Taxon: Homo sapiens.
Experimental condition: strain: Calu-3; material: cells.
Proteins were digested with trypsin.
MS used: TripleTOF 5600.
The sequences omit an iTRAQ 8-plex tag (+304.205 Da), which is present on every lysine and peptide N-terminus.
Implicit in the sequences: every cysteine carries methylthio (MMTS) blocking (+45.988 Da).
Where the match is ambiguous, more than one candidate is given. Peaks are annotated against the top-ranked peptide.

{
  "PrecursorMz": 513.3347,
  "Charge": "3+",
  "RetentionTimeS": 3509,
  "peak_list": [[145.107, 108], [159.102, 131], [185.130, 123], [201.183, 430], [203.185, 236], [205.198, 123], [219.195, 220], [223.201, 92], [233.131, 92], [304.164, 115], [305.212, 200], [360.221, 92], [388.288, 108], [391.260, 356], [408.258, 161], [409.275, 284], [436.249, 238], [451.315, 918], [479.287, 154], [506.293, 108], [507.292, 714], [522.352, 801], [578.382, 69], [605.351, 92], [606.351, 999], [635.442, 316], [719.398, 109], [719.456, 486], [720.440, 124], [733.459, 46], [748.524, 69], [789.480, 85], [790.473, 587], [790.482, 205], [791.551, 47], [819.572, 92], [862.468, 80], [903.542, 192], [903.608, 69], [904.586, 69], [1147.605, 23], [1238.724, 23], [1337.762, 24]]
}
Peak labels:
* 451.315 = y1
* 522.352 = y2
* 635.442 = y3
* 748.524 = y4
* 819.572 = y5
* 436.249 = b1
* 507.292 = b2
* 606.351 = b3
* 719.456 = b4
* 790.482 = b5
* 408.258 = a1
* 479.287 = a2
* 185.130 = int(LA)
* 305.212 = intact tag
Ranked matches: {"MAVLALLAK": "99%"}
Monoisotopic mass: 1536.9887 Da; Explained intensity: 57%; Cleavages seen: 8 of 8; Neutral mass: 1536.982 Da; Residues the ladder does not order: none